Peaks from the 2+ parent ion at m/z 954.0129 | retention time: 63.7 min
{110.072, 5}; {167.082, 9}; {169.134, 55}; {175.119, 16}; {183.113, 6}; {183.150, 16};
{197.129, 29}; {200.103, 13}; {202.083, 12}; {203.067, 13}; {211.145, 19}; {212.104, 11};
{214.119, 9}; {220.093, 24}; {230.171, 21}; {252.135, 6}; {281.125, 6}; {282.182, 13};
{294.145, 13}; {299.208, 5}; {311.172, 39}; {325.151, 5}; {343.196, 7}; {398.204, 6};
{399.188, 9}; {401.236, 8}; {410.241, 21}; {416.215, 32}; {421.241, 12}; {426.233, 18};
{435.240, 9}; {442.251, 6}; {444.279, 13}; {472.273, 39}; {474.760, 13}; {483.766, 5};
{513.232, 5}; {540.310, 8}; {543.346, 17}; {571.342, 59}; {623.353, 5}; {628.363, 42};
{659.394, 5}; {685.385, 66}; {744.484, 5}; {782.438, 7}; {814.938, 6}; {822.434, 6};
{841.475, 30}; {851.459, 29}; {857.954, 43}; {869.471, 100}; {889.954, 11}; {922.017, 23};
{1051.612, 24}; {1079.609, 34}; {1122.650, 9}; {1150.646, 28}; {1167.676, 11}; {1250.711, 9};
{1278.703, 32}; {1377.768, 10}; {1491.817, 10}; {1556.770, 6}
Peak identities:
- y2 +NS, 220.093
- y4 +PV, 416.215
- b3 +[TMT6plex]-GGG, 401.236
- b4 +A, 472.273
- b5 +V, 571.342
- b6 +G, 628.363
- b7 +G, 685.385
- b8 +P, 782.438
- b9 +S, 869.471
- b11 +PL, 1079.609
- b12 +A, 1150.646
- b13 +Q, 1278.703
- b14 +V, 1377.768
- b15 +N, 1491.817
- y2-H2O, 202.083
- y2-NH3, 203.067
- y4-H2O, 398.204
- y4-NH3, 399.188
- y5-NH3, 513.232
- b9-H2O, 851.459
- a4, 444.279
- a5, 543.346
- a9, 841.475
- a11, 1051.612
- a12, 1122.650
- a13, 1250.711
- internal-PV-CO, 169.134
- internal-PL-CO, 183.150
- internal-PV, 197.129
- internal-AQ, 200.103
- internal-PL, 211.145
- internal-NP, 212.104
- internal-VN, 214.119
- internal-PLA, 282.182
- internal-VNP, 311.172
- internal-PLAQ, 410.241
- internal-PLAQVN, 623.353
- intact tag, 230.171
Candidates:
1. [TMT6plex]-GGGAVGGPSPLAQVNPVNS | almost certain
Formula: C79[13C]4H136N23[15N]O27; Backbone bonds with an ion: 13 of 18; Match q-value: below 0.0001; Source protein: Kinesin heavy chain (Khc, P17210); Residues: 957-975; Organism: Drosophila melanogaster; Observed mass: 1906.011 Da

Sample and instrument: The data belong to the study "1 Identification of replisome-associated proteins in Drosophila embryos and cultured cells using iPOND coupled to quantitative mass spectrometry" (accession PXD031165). The biological source of the sample is Drosophila melanogaster. Digest: trypsin. Fragmentation was done with HCD.